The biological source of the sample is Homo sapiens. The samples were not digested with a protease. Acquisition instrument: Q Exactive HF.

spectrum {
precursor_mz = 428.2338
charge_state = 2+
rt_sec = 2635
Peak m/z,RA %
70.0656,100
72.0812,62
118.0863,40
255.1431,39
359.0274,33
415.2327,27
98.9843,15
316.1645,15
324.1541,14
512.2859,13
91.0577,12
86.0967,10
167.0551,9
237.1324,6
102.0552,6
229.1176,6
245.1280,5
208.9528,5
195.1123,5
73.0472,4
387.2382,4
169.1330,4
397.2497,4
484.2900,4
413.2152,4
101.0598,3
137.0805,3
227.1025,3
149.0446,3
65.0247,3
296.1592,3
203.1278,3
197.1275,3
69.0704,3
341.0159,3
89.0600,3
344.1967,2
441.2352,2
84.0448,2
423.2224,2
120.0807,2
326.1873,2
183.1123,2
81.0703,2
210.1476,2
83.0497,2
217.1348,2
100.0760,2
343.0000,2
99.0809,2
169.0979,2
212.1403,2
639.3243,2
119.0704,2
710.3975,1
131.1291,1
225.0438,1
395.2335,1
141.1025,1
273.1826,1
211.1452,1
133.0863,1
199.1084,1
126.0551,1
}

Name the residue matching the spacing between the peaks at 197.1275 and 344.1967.
gap=147.0692; residue=phenylalanine (F); residue mass=147.0684

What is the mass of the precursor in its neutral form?
In daltons, 854.453, from (m/z − 1.00728) × 2.

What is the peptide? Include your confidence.
- VPFAPPEV (fairly confident)

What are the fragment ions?
m/z 118.09: y1
m/z 441.24: y4
m/z 197.13: b2
m/z 344.20: b3
m/z 415.23: b4
m/z 512.29: b5
m/z 100.08: y1-H2O
m/z 229.12: y2-H2O
m/z 423.22: y4-H2O
m/z 326.19: b3-H2O
m/z 169.13: a2
m/z 387.24: a4
m/z 484.29: a5
m/z 141.10: int(AP-CO)
m/z 169.10: int(AP)
m/z 195.11: int(PP)
m/z 199.11: int(PE-CO)
m/z 217.13: int(PF-CO)
m/z 227.10: int(PE)
m/z 245.13: int(PF)
m/z 316.16: int(PFA)
m/z 324.15: int(PPE)
m/z 413.22: int(PFAP)
m/z 70.07: immonium P
m/z 72.08: immonium V
m/z 84.04: immonium E-H2O
m/z 102.06: immonium E
m/z 120.08: immonium F